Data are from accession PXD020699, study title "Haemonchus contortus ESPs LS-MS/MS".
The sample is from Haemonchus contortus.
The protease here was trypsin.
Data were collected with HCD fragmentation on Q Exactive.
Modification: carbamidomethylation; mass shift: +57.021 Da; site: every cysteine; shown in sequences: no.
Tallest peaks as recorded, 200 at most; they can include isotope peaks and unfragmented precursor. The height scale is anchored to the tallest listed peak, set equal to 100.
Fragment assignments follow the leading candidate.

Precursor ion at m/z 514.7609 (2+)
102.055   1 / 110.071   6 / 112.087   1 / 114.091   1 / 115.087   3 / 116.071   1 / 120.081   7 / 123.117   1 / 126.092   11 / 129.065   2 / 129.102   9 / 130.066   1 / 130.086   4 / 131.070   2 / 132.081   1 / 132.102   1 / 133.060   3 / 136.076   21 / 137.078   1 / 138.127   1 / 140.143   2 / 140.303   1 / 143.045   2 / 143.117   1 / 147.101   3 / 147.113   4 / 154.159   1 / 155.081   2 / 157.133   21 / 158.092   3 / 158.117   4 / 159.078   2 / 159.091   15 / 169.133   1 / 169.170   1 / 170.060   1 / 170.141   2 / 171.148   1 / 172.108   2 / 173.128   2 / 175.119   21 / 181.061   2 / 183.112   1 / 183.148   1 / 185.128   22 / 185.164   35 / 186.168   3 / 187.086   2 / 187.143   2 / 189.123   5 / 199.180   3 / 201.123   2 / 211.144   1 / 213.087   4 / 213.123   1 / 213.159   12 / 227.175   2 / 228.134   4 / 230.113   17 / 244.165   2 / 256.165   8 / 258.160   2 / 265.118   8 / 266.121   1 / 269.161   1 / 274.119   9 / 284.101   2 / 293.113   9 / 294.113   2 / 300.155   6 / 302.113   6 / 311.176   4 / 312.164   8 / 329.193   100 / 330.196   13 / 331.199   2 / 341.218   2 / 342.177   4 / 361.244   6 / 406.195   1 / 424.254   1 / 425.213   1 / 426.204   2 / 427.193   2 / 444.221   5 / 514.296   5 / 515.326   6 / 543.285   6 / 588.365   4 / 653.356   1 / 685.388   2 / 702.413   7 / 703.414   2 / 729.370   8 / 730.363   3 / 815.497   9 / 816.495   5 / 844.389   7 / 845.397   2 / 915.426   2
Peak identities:
175.119  y1
329.193  y3
444.221  y4
543.285  y5
729.370  y6
844.389  y7
915.426  y8
185.128  b2
300.155  b3
158.092  y1-NH3
312.164  y3-NH3
426.204  y4-H2O
427.193  y4-NH3
157.133  a2
155.081  int(PG)
213.087  int(DP)
274.119  int(DW-CO)
302.113  int(DW)
112.087  Imm-R-NH3
159.091  Imm-W
330.196  y3 iso1
331.199  y3 iso2
845.397  y7 iso1
ID: IADWVDPGR
Chance of being right: 99%
Other possibilities: n/a
PTMs: none; Elemental formula: C46H69N13O14; Calculated mass: 1027.5087 Da; Mass error: -1.4 ppm; Intensity explained: 47%; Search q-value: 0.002; Measured neutral mass: 1027.507 Da; Cleavage: one end was not made by the enzyme; Stretches of unproven order: P7-G8